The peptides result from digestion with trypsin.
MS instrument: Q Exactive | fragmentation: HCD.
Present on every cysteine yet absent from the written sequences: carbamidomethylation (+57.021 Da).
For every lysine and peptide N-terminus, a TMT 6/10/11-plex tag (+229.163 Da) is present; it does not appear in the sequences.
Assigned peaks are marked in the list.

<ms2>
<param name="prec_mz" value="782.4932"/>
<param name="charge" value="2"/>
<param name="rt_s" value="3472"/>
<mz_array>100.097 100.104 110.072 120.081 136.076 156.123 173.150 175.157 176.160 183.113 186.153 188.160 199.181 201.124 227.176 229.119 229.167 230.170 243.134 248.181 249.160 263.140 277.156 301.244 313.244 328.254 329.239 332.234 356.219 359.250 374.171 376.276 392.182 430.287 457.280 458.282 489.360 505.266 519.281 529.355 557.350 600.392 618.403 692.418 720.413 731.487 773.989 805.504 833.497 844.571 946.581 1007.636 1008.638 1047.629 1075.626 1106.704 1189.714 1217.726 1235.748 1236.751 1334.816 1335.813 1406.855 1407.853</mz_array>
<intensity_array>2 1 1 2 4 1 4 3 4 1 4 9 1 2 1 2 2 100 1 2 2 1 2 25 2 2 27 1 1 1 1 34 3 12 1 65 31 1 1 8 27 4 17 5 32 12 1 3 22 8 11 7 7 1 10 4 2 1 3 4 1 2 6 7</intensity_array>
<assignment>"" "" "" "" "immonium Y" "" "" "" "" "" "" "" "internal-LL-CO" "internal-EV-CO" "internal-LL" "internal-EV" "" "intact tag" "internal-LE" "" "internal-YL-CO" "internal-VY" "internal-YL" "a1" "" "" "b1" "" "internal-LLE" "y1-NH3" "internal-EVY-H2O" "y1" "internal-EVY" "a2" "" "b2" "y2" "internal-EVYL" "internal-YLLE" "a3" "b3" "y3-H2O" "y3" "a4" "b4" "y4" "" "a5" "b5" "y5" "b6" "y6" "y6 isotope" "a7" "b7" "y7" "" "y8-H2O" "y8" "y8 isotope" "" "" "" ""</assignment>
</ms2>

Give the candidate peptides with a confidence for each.
VEVYLLELK (0.99)